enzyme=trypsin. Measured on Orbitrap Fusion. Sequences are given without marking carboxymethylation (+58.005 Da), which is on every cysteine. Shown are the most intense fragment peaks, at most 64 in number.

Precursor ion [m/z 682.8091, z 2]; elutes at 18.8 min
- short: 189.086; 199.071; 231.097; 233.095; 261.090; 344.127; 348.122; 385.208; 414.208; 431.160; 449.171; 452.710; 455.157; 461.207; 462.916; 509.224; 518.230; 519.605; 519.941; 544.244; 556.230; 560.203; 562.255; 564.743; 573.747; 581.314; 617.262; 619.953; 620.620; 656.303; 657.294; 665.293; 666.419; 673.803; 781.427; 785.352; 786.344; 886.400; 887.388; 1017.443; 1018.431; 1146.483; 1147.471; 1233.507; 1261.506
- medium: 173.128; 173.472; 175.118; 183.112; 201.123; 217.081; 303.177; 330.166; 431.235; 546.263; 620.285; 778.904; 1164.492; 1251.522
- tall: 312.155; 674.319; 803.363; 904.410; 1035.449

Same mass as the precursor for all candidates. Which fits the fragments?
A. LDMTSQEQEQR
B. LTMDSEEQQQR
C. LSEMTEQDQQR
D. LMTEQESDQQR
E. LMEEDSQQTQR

Best fit: C

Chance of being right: 99%
Marked peaks:
mz,ion
173.128,a2
175.118,y1
183.112,b2-H2O
189.086,int SE-CO
199.071,int SE-H2O
201.123,b2
217.081,int SE
231.097,int TE
233.095,int MT
261.090,int EM
303.177,y2
312.155,b3-H2O
330.166,b3
348.122,int SEM
414.208,y3-NH3
431.235,y3
449.171,int SEMT
452.710,y7²⁺
461.207,b4
509.224,y8-H2O²⁺
518.230,y8²⁺
544.244,b5-H2O
546.263,y4
562.255,b5
573.747,y9-H2O²⁺
617.262,y10-H2O²⁺
656.303,y5-H2O
657.294,y5-NH3
673.803,precursor-H2O²⁺
674.319,y5
785.352,y6-H2O
786.344,y6-NH3
803.363,y6
886.400,y7-H2O
887.388,y7-NH3
904.410,y7
1017.443,y8-H2O
1018.431,y8-NH3
1035.449,y8
1146.483,y9-H2O
1147.471,y9-NH3
1164.492,y9
1233.507,y10-H2O
1251.522,y10